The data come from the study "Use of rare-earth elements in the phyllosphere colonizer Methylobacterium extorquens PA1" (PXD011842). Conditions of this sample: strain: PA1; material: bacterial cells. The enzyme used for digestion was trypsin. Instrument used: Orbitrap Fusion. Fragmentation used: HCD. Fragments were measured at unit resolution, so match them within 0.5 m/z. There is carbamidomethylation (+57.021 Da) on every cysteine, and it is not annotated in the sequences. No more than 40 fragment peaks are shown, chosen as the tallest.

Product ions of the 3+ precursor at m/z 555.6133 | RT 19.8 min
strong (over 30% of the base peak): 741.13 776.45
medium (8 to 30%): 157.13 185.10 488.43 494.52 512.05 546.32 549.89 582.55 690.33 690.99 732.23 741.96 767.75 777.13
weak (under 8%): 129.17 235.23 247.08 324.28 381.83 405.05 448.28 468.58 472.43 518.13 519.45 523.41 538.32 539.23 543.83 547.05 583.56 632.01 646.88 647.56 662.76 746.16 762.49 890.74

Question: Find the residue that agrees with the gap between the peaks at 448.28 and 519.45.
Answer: Observed 71.17, residue mass 71.04, matched to alanine (A).

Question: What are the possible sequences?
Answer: {"IATSESWKDKASGER": "99%"}

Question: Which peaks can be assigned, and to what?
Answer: 448.28: y4, 519.45: y5, 324.28: y6 2+, 762.49: y7, 381.83: y7 2+, 890.74: y8, 582.55: y10 2+, 646.88: y11 2+, 690.33: y12 2+, 741.13: y13 2+, 494.52: y13 3+, 776.45: y14 2+, 185.10: b2, 746.16: b14 2+, 732.23: y13-H2O 2+, 767.75: y14-H2O 2+, 157.13: a2 or y1-H2O, 549.89: parent-H2O 3+

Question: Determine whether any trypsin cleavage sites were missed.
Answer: Yes; the enzyme missed 2, after K8 and K10.

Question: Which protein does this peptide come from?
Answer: Single-stranded DNA-binding protein (ssb, A0A2N9AS97), residues 34 to 48; number of other genes with the same peptide: 1.